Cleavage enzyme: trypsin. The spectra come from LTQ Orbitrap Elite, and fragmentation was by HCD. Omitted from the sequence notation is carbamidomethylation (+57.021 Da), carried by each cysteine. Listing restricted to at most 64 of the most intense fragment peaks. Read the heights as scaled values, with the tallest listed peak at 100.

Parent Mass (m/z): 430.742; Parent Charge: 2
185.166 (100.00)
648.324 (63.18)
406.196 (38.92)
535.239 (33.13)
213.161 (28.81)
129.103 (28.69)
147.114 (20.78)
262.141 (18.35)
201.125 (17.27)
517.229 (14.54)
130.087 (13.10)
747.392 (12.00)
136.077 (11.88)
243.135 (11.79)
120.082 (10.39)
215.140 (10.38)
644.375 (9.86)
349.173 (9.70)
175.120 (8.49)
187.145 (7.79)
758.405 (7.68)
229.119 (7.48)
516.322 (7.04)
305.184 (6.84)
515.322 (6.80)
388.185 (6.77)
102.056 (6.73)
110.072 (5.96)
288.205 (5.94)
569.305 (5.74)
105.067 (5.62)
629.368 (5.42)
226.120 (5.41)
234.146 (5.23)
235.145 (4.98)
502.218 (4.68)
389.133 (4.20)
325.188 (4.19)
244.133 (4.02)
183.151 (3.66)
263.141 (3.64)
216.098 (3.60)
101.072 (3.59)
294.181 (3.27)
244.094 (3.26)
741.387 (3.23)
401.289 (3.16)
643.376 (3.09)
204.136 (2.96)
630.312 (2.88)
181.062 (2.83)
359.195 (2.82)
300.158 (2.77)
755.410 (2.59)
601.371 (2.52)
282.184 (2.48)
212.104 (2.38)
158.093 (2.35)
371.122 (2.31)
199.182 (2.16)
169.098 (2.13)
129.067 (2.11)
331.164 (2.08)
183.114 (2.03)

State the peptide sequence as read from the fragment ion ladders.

For precursor m/z 430.742 and charge 2+: neutral mass 859.469 Da.

y ladder, starting at 19.018 for water plus a proton, read from the C-terminus:
y1 147.114: +128.096 = K
y2 262.141: +115.027 = D
y3 349.173: +87.032 = S
y4 406.196: +57.023 = G
y5 535.239: +129.043 = E
y6 648.324: +113.085 = L/I
y7 747.392: +99.068 = V
From the last y ion up to MH+: 113.08 = L/I

Peptide matched to the spectrum: LVIEGSDK, computed mass 859.465 Da. Note that the steps do not separate L from I.

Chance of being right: 99%
Ions assigned:
- imm(E), 102.06
- y1-H2O, 129.10
- y1-NH3, 130.09
- y1, 147.11
- a2, 185.17
- b2, 213.16
- internal IE-CO, 215.14
- internal IE, 243.14
- y2-H2O, 244.13
- y2, 262.14
- internal IEG, 300.16
- y3-H2O, 331.16
- y3, 349.17
- y4-H2O, 388.19
- internal EGSD, 389.13
- y4, 406.20
- y5-H2O, 517.23
- y5, 535.24
- y6-H2O, 630.31
- y6, 648.32
- y7, 747.39
Looks chimeric with: VENPIASK, 2+, precursor 429.24. Ions: b2 229.12, y2 234.15, y3 305.18, y5 515.32, y6 629.37, y7 758.41